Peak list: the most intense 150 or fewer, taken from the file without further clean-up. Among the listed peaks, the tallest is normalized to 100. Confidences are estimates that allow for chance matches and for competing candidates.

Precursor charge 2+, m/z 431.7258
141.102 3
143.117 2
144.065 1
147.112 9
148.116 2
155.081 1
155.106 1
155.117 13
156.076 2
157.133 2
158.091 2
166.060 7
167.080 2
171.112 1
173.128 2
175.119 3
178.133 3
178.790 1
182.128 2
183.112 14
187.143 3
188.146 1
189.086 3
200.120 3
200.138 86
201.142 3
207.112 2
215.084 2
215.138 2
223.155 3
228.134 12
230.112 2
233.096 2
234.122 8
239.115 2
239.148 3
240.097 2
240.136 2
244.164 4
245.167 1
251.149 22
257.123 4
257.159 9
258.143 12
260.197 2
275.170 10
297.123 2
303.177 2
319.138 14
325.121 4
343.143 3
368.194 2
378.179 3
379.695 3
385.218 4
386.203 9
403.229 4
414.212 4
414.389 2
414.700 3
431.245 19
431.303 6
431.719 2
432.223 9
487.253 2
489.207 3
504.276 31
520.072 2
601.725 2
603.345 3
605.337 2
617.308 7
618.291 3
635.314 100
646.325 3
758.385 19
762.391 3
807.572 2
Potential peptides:
#1 NIMTQQK [0.95]
Modified residues: none
Calculated mass: 861.4378 Da
Precursor error: -0.9 ppm
Intensity explained: 57%
Protein: Protein ITPRID2 (ITPRID2, P28290)
Position in protein: 458-464
Assigned peaks:
147.11  y1+
148.12  y1+ iso1
200.14  a2+
201.14  a2+ iso1
215.08  internal MT-H2O
228.13  b2+
230.11  internal TQ
233.10  internal MT
257.12  internal QQ
257.16  y2-H2O+
258.14  y2-NH3+
275.17  y2+
385.22  y3-H2O+
386.20  y3-NH3+
403.23  y3+
487.25  y4-NH3+
489.21  internal MTQQ
504.28  y4+
617.31  y5-H2O+
618.29  y5-NH3+
635.31  y5+

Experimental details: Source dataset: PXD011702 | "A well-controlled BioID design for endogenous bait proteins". The sample was sourced from Homo sapiens. Sample conditions: strain: HCT116; material: cells; treatment: doxorubicin and biotin; dose: doxorubicin 1 µM; biotin 50 µM; time: 24 h; medium: McCoy's 5A with dialyzed FBS; extract: streptavidin enrichment of biotinylated proteins. Peptides were generated by digestion with trypsin. MS/MS acquired on Q Exactive. The software merged each recognised isotope cluster into one peak at charge 1.